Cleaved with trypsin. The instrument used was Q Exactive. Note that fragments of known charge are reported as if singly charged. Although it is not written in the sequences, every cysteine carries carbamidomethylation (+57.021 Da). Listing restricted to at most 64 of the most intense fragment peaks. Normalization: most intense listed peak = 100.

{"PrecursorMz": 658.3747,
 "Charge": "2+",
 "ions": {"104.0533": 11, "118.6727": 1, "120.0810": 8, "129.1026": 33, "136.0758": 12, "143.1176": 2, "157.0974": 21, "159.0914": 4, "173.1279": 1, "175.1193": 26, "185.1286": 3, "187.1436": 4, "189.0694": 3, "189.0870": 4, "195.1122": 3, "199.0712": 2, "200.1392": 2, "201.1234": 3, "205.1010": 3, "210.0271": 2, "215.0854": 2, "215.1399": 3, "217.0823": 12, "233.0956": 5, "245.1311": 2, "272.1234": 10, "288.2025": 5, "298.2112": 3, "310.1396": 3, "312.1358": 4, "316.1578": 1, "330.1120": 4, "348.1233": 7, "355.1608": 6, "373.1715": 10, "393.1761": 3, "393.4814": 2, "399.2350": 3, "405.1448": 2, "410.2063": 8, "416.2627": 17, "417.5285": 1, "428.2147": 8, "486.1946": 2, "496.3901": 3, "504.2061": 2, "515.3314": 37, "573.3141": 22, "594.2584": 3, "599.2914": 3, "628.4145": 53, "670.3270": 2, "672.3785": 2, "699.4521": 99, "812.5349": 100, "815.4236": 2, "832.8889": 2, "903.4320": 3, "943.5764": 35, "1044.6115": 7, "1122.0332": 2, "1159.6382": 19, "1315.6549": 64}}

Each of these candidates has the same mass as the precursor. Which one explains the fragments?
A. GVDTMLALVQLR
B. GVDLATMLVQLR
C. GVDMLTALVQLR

A, peptide GVDTMLALVQLR. Number of matched b and y ions: 14 for A, 9 for B and 10 for C.

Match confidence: 99%
Explained peaks: 175.12 y1; 288.20 y2; 416.26 y3; 515.33 y4; 628.41 y5; 699.45 y6; 812.53 y7; 943.58 y8; 1044.61 y9; 1159.64 y10; 157.10 b2; 272.12 b3; 373.17 b4; 504.21 b5; 399.24 y3-17; 355.16 b4-18; 599.29 b6-18; 670.33 b7-18; 129.10 a2; 185.13 int. LA; 189.09 int. DT-28; 199.07 int. DT-18; 205.10 int. TM-28; 215.09 int. TM-18; 217.08 int. DT; 233.10 int. TM; 245.13 int. ML; 298.21 int. LAL; 330.11 int. DTM-18; 348.12 int. DTM; 104.05 imm(M)